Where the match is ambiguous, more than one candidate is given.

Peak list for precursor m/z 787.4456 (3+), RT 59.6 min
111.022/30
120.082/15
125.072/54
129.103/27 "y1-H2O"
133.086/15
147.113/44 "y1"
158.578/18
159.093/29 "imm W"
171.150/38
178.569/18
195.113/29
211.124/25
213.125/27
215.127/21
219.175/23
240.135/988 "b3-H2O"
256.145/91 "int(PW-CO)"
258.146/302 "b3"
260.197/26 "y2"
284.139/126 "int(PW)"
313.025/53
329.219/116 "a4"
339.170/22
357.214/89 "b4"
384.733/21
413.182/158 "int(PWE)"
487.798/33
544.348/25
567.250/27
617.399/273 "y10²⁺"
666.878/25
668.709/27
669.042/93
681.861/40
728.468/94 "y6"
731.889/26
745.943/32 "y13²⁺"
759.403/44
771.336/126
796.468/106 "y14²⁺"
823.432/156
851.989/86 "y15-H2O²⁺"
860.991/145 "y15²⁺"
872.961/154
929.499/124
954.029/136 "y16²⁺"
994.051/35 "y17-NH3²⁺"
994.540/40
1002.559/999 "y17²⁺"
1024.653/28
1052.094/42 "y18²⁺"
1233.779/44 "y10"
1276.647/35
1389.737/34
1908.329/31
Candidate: ASVVPWETAADVRLHLQQVLK (prob. 0.99)
Explained intensity: 73%; Bond coverage: 10 of 20; Source protein: Phosphoethanolamine/phosphocholine phosphatase (PHOSPHO1, Q8TCT1); Protein positions: 245-265; Species: Homo sapiens; Measured neutral mass: 2359.315 Da

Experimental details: The sample is from Homo sapiens. The digest was prepared with trypsin. Fragmented by HCD.